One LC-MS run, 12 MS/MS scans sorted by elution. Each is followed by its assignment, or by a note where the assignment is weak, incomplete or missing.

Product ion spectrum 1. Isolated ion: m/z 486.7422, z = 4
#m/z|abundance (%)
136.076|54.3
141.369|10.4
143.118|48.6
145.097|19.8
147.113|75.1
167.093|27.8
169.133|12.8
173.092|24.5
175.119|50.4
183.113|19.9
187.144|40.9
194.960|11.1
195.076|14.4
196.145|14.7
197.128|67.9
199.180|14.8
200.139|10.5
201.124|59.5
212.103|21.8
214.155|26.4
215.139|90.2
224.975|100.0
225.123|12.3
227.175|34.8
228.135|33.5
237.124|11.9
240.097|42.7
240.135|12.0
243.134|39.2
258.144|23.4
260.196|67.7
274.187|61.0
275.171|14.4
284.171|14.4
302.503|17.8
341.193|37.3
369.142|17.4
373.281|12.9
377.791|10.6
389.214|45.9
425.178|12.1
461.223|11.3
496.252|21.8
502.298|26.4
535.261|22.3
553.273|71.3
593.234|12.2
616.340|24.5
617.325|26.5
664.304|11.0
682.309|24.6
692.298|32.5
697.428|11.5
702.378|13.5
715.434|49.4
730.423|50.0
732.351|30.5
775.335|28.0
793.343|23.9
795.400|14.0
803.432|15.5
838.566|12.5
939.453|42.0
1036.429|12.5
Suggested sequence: VPGHEDGVTISGLEPDH[Carbamidomethyl]K
Certainty: outside chance, 35%
Neutral mass: 1942.940 Da
Explained peaks: y1 147.113, a2 169.133, b2 197.128, int. GVT-H2O 240.135, int. GVT 258.144, y2 341.193, y8-H2O^2 461.223, y4-H2O 535.261, y4 553.273, int. PGHEDG 593.234, y5-H2O 664.304, y5 682.309, b7 692.298, y6 795.400, y8 939.453

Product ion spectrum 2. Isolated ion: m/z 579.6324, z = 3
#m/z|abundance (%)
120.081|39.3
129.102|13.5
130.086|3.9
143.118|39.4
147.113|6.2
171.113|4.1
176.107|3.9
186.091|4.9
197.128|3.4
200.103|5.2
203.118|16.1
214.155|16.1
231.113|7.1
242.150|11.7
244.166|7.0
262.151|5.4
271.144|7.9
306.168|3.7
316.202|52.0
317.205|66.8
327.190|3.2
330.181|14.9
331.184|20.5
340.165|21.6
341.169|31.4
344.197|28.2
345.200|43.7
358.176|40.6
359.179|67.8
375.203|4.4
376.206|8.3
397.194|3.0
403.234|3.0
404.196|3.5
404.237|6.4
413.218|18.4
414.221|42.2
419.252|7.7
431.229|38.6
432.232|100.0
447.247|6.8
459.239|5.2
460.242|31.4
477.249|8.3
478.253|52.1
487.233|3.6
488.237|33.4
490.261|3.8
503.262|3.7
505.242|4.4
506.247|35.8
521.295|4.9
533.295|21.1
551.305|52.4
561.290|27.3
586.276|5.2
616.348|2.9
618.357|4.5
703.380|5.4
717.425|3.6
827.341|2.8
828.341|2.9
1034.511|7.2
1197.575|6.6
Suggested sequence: [Carbamidomethyl]-IAVAQYSDDVKVESR
Certainty: outside chance, 35%
Neutral mass: 1735.875 Da
Explained peaks: a1 143.118, b1 171.113, a2 214.155, b2 242.150, y2 262.151, y4 490.261, y5 618.357, b6 703.380, y6 717.425, y9 1034.511, y10 1197.575

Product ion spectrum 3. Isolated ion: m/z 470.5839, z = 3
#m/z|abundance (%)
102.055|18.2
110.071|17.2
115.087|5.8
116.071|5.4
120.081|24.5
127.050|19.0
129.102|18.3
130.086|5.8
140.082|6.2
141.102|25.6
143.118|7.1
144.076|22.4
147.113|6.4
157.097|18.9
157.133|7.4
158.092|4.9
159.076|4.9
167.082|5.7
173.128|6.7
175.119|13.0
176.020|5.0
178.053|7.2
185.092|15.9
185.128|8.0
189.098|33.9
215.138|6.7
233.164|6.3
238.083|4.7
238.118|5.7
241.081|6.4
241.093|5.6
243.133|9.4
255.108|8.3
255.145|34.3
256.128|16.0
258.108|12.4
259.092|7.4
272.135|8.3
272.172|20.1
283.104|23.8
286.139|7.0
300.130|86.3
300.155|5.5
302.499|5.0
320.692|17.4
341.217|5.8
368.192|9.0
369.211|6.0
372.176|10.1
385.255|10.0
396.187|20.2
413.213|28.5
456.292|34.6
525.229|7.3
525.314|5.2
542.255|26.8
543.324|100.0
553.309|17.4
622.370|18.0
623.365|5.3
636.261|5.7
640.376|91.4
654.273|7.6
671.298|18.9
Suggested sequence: [Carbamidomethyl]-NQLEEVPSALPR
Certainty: favoured, 70%
Neutral mass: 1408.730 Da
Explained peaks: Imm-E 102.055, a1 144.076, int. PS-CO 157.097, int. AL-CO 157.133, y1-NH3 158.092, int. SA 159.076, int. PS-H2O 167.082, y1 175.119, int. PS 185.092, int. AL 185.128, int. LE-CO 215.138, int. PSA-H2O 238.118, int. EE-H2O 241.081, int. LE 243.133, y2-NH3 255.145, int. PSA 256.128, int. EE 259.092, a2 272.135, y2 272.172, b2-NH3 283.104, b2 300.130, y6^2 320.692, int. PSAL 369.211, int. LEE 372.176, y3 385.255, b3-NH3 396.187, b3 413.213, y4 456.292, b4-NH3 525.229, y5-H2O 525.314, b4 542.255, y5 543.324, y6-H2O 622.370, y6 640.376, b5-NH3 654.273, b5 671.298

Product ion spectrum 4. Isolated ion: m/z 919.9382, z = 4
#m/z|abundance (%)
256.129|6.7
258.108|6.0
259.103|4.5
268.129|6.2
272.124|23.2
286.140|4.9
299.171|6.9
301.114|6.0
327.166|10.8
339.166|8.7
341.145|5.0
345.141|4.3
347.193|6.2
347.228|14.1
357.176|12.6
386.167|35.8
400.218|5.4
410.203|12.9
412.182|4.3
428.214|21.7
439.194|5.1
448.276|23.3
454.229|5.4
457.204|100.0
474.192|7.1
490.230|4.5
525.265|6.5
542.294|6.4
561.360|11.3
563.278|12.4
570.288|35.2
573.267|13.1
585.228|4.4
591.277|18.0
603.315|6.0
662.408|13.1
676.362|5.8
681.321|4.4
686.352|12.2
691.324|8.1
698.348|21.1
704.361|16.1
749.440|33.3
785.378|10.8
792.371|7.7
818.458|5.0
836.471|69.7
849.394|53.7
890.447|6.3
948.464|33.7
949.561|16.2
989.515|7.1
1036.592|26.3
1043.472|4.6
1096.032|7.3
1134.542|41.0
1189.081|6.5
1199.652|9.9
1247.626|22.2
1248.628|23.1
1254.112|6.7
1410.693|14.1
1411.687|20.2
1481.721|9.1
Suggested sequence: [Carbamidomethyl]-VDNALQSGNSQESVTEQDSKDSTYSLSSTLTLSK
Certainty: favoured, 75%
Neutral mass: 3675.724 Da
Explained peaks: int. QE 258.108, int. SGN 259.103, b2 272.124, int. NAL 299.171, int. DNA 301.114, int. SQE 345.141, y3 347.228, b3 386.167, int. ALQS 400.218, b4-H2O 439.194, y4 448.276, b4 457.204, a5 542.294, y5 561.360, b5 570.288, y6 662.408, b6-NH3 681.321, b6 698.348, y7 749.440, b7 785.378, y8-H2O 818.458, y8 836.471, y9 949.561, y10 1036.592, b10 1043.472, y20^2 1096.032, y22^2 1189.081, y11 1199.652

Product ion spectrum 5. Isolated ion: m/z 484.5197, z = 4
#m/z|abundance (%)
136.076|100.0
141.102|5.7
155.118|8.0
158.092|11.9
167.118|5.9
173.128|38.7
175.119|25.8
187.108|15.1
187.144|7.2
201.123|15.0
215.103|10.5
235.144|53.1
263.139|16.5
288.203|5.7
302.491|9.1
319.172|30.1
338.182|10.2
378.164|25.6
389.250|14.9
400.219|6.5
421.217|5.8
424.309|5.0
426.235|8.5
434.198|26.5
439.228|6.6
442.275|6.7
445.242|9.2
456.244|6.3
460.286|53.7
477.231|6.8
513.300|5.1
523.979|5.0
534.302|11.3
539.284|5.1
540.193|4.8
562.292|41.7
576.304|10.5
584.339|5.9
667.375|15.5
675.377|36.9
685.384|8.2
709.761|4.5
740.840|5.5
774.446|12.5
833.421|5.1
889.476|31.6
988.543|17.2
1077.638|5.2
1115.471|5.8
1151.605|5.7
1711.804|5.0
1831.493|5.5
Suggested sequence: [Carbamidomethyl]-VKDLATVYVDVLKDSGR
Certainty: uncertain, 60%
Other possibilities: VK[Carbamidomethyl]DLATVYVDVLKDSGR - outside chance, 10%
Neutral mass: 1934.050 Da
Explained peaks under the best match: Imm-Y 136.076, y1-NH3 158.092, int. TV-CO 173.128, y1 175.119, int. VD-CO 187.108, int. TV 201.123, int. VD 215.103, int. VY-CO 235.144, int. VY 263.139, y3 319.172, int. YVD 378.164, b3 400.219, y4 434.198, y8^2 445.242, int. VYVD 477.231, b4 513.300, y5 562.292, y10^2 576.304, b5 584.339, b6-H2O 667.375, y6 675.377, b6 685.384, y7 774.446, y8 889.476, y9 988.543, y10 1151.605

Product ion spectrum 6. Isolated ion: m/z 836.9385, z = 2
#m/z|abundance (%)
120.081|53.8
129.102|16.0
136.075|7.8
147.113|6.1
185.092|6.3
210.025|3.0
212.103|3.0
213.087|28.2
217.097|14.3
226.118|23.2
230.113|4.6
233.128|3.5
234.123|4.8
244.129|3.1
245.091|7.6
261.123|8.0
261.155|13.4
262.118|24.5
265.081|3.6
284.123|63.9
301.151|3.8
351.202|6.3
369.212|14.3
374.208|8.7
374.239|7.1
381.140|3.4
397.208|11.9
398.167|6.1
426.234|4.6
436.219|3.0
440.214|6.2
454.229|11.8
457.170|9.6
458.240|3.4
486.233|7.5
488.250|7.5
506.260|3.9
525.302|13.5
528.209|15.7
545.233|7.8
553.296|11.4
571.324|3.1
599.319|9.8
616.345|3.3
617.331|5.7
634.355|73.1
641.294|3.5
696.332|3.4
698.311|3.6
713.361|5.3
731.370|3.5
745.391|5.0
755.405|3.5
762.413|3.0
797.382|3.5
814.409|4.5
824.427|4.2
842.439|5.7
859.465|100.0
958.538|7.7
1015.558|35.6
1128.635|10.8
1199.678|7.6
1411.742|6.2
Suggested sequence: FNPN[Deamidated]AIGVPQPYLNK
Certainty: probable, 85%
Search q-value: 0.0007
Source protein: Cartilage intermediate layer protein 1 (CILP, O75339)
Protein's organism: Homo sapiens
Neutral mass: 1671.862 Da
Explained peaks: Imm-F 120.081, y1-H2O 129.102, Imm-Y 136.075, y1 147.113, int. PN[Deamidated]-CO 185.092, int. NP 212.103, int. PN[Deamidated] 213.087, int. PQ 226.118, int. PY-CO 233.128, a2 234.123, y2-NH3 244.129, b2-NH3 245.091, int. PY 261.123, y2 261.155, b2 262.118, int. PN[Deamidated]A 284.123, int. PYL 374.208, y3 374.239, int. PN[Deamidated]AI 397.208, int. NPN[Deamidated]A 398.167, int. PN[Deamidated]AIG 454.229, b4-NH3 457.170, int. PQPY 486.233, int. PYLN 488.250, b5-NH3 528.209, b5 545.233, int. PN[Deamidated]AIGV 553.296, int. PQPYL 599.319, y5-NH3 617.331, y5 634.355, b6-NH3 641.294, b7-NH3 698.311, int. PQPYLN 713.361, y6-NH3 745.391, y6 762.413, b8-NH3 797.382, b8 814.409, y7-NH3 842.439, y7 859.465, y8 958.538, y9 1015.558, y10 1128.635, y11 1199.678

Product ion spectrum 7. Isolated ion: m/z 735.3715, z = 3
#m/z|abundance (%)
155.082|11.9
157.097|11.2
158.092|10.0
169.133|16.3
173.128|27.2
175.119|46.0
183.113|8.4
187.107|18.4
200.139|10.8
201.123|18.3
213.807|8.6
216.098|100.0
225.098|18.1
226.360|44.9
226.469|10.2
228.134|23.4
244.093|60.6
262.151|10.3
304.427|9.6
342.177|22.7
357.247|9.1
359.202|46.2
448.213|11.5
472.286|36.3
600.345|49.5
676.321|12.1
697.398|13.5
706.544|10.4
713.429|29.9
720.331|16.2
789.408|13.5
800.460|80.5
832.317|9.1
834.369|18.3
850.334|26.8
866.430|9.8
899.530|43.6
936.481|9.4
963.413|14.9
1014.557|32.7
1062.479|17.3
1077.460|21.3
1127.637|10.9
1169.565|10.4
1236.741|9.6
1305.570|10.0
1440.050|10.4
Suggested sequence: [Carbamidomethyl]-DAPDHQELNLDVSLQLPSR
Certainty: favoured, 65%
Other possibilities: D[Carbamidomethyl]APDHQELNLDVSLQLPSR - outside chance, 5%
Neutral mass: 2203.093 Da
Explained peaks under the best match: y1-NH3 158.092, int. SL-CO 173.128, y1 175.119, int. SL-H2O 183.113, int. VS 187.107, int. SL 201.123, a2 216.098, y4-NH3^2 228.134, b2 244.093, y2 262.151, y3-NH3 342.177, y3 359.202, y4 472.286, y5 600.345, y6 713.429, int. PDHQEL 720.331, y7 800.460, b7-H2O 832.317, b7 850.334, y8 899.530, b8 963.413, y9 1014.557, b9 1077.460, y10 1127.637, b11 1305.570

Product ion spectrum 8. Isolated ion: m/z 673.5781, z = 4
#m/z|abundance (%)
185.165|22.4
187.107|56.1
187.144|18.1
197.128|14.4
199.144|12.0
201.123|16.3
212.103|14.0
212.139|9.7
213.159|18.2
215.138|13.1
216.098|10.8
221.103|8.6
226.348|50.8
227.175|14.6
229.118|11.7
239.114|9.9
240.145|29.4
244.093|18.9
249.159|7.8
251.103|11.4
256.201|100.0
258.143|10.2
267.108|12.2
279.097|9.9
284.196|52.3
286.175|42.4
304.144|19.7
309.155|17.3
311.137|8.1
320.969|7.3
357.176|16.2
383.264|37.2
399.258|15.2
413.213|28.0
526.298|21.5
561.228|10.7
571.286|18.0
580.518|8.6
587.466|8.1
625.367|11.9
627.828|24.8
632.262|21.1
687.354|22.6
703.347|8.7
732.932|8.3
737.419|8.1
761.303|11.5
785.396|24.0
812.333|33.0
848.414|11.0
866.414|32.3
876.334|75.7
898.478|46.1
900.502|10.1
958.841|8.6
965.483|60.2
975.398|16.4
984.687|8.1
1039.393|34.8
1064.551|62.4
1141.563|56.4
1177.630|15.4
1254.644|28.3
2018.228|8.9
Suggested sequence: RM[Oxidation]PC[Carbamidomethyl]AEDYLSVVLN[Deamidated]QLC[Carbamidomethyl]VLHEK
Certainty: favoured, 75%
Other possibilities: RM[Oxidation]PC[Carbamidomethyl]AEDYLSVVLNQ[Deamidated]LC[Carbamidomethyl]VLHEK - outside chance, 20%
Source protein: Albumin (ALB, P02768)
Protein's organism: Homo sapiens
Neutral mass: 2690.283 Da
Explained peaks under the best match: b2-CH4SO 240.145, y2-H2O 258.143, int. SVV 286.175, b2 304.144, int. LN[Deamidated]Q 357.176, int. LSVV 399.258, y3 413.213, y4 526.298, b4 561.228, y9^2 571.286, y5 625.367, y10^2 627.828, b5 632.262, y17^3 687.354, b6 761.303, y6 785.396, b7-CH4SO 812.333, b7 876.334, y7 898.478, b8-CH4SO 975.398, b8 1039.393, y9 1141.563, y10 1254.644

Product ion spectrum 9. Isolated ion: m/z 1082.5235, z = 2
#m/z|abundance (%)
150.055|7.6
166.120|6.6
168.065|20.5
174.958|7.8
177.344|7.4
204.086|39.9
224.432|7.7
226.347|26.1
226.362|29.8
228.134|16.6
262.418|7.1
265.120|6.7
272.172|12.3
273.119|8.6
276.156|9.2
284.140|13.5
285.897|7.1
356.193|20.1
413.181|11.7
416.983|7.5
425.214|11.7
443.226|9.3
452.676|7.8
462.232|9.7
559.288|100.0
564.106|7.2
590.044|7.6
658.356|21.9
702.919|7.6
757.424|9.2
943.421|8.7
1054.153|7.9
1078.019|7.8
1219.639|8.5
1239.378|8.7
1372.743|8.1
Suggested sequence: [Carbamidomethyl]-LGQSLDC[Carbamidomethyl]NAEVYVVPWEK
Certainty: favoured, 70%
Neutral mass: 2163.032 Da
Explained peaks: b2 228.134, int. GQS 273.119, y2 276.156, int. PW 284.140, b3 356.193, int. PWE 413.181, b4-H2O 425.214, b4 443.226, y3 462.232, y4 559.288, y5 658.356, y6 757.424, y10 1219.639

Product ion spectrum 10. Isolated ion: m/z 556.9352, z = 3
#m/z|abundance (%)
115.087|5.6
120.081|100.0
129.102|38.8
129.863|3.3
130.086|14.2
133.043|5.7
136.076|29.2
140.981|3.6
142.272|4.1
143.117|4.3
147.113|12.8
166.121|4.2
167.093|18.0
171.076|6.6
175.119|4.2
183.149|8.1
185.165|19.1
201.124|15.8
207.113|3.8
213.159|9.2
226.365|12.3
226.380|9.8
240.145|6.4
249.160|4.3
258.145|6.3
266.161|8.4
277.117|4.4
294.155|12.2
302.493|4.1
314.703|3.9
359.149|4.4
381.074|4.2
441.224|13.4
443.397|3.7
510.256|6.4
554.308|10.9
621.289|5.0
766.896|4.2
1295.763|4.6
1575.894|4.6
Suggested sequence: [Carbamidomethyl]-HVFIVDDFESFEK
Certainty: outside chance, 35%
Neutral mass: 1667.784 Da
Explained peaks: Imm-F 120.081, y1-H2O 129.102, y1-NH3 130.086, y1 147.113, a1 167.093, int. IV-CO 185.165, int. IV 213.159, y2-H2O 258.145, a2 266.161, int. FE 277.117, b2 294.155, b3 441.224, y4 510.256, b4 554.308, y5-H2O 621.289

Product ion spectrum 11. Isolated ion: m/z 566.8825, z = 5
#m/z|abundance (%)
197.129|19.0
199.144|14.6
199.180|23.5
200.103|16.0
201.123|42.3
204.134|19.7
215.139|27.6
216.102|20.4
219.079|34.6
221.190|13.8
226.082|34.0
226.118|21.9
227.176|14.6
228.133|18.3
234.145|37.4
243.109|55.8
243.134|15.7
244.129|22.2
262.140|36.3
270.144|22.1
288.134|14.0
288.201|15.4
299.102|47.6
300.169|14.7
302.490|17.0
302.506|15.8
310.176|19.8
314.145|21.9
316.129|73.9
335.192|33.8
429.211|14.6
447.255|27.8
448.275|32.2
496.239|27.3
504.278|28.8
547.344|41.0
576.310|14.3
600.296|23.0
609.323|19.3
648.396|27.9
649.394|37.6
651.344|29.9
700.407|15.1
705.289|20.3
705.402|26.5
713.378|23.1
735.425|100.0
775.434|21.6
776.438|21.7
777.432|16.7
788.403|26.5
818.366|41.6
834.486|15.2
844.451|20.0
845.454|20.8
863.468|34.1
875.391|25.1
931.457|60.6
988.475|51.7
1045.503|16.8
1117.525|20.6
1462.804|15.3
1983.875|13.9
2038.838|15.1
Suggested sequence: SMGGKEDLIWELLNQAQEHFGK[Carbamidomethyl]DK
Certainty: outside chance, 35%
Neutral mass: 2829.376 Da
Explained peaks: b2 219.079, y2-H2O 244.129, y2 262.140, int. NQA 314.145, int. IWE 429.211, y3 447.255, y4 504.278, y5 651.344, b7 705.289, y6 788.403, b8 818.366, b9 931.457, y8 1045.503, b10 1117.525

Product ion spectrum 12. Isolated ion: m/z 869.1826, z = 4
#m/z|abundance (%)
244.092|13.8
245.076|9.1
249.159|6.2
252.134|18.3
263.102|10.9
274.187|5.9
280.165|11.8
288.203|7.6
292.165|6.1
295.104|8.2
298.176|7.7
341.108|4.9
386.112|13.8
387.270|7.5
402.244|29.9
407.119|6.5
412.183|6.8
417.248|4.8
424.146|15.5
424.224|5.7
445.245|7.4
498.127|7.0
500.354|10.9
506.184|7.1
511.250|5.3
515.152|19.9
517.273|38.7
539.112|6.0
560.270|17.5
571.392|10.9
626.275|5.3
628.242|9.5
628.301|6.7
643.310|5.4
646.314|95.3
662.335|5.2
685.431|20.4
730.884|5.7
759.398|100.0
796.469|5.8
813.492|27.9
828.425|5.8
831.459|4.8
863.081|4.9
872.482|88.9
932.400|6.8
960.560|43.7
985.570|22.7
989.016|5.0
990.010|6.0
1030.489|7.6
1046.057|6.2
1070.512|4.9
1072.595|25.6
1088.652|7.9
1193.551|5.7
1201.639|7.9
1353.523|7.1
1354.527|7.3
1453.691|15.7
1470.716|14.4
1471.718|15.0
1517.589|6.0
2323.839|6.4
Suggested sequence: [Carbamidomethyl]-QKDVDKEFYLFPTVFDENESLLLEDNIR
Certainty: outside chance, 20%
Other possibilities: QK[Carbamidomethyl]DVDKEFYLFPTVFDENESLLLEDNIR - outside chance, 10%; QKD[Carbamidomethyl]VDKEFYLFPTVFDENESLLLEDNIR - outside chance, 5%
Neutral mass: 3472.701 Da
Explained peaks under the best match: int. EN 244.092, int. DE 245.076, int. FD 263.102, int. PTV-H2O 280.165, y2 288.203, int. PTV 298.176, y3 402.244, b3-NH3 412.183, int. FYL 424.224, int. FPTV 445.245, int. FDEN 506.184, b4-NH3 511.250, y4 517.273, int. PTVFD 560.270, b5-NH3 626.275, y5-H2O 628.301, b5 643.310, y5 646.314, b10^2 662.335, y6 759.398, y7 872.482, y8 985.570, b8-NH3 1030.489, y9 1072.595, b9-NH3 1193.551, y10 1201.639, b11-NH3 1453.691, b11 1470.716, b11 isotope 1471.718

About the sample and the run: The material is from Homo sapiens. The sample: material: Achilles tendon biopsy; clinical group: acute Achilles tendon rupture; method: C18 nanoLC, Q Exactive HF, data-dependent HCD. The digestion used trypsin. How were the ions fragmented? By HCD.